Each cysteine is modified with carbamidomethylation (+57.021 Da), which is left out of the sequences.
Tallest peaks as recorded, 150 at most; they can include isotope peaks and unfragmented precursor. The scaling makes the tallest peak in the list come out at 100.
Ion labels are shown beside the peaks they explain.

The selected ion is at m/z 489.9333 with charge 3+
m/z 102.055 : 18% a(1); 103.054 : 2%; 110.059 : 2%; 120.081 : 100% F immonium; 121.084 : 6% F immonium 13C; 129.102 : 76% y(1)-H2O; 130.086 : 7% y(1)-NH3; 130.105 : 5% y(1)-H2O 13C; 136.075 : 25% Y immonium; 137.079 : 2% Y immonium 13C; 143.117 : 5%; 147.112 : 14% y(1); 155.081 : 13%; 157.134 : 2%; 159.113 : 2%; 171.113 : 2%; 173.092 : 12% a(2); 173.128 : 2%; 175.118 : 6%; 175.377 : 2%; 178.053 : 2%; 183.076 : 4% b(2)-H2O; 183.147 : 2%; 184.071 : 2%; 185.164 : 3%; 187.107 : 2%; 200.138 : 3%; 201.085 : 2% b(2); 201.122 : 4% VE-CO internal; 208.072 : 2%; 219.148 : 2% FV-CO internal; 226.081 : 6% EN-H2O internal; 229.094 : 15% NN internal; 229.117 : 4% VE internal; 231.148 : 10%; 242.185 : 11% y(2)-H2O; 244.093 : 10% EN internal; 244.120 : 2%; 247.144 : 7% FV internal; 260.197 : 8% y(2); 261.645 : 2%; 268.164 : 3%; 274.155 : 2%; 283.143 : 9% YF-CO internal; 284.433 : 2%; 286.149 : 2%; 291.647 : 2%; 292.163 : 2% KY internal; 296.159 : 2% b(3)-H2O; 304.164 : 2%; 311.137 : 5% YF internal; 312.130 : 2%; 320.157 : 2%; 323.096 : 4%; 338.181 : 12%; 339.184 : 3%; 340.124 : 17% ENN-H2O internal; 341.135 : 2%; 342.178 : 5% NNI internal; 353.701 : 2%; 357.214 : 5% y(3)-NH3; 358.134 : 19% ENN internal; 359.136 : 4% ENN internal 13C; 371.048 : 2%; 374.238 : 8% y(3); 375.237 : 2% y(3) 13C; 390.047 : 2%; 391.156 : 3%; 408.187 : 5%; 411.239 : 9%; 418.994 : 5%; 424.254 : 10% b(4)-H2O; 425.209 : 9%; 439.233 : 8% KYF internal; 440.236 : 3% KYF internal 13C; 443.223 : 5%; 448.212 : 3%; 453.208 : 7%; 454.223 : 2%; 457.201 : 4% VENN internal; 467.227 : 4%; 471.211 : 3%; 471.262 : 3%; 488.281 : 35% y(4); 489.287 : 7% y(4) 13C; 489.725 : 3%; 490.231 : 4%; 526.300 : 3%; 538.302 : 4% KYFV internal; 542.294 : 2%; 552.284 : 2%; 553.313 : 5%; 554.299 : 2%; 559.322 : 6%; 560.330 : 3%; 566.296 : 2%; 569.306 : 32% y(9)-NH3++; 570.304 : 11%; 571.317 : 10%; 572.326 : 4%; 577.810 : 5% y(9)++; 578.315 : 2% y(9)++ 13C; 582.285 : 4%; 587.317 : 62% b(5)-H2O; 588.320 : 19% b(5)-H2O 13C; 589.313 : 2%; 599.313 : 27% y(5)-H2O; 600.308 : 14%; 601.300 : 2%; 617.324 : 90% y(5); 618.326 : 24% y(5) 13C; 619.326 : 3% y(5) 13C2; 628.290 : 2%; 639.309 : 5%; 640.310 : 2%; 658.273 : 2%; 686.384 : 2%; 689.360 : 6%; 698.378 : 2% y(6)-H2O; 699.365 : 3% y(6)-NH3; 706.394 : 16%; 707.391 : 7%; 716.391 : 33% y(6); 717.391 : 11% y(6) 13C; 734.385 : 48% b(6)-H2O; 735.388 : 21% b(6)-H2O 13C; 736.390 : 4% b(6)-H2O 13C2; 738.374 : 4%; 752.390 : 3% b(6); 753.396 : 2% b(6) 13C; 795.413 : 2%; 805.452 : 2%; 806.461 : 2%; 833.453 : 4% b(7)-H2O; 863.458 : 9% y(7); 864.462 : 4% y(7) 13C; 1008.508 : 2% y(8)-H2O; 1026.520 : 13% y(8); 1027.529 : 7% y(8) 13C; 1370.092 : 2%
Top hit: EAIKYFVENNIK
Probability correct: 99%
Error: +0.8 ppm; Backbone bonds with an ion: 10 of 11; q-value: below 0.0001; Source protein: Glucose-1-dehydrogenase (BATR1942_20675, A0ABM5M4J9); Protein positions: 126-137; Species: Bacillus atrophaeus; Measured neutral mass: 1466.778 Da; Residues whose order the peaks leave open: E1-A2

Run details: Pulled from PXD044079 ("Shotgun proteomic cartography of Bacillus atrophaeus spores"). The analysed material came from Bacillus atrophaeus ATCC 9372. Conditions of this sample: strain: ATCC 9372; material: spores; extract: SDS-PAGE single band, trypsin digest. Proteolysis: trypsin. Instrument for these spectra: Q Exactive HF.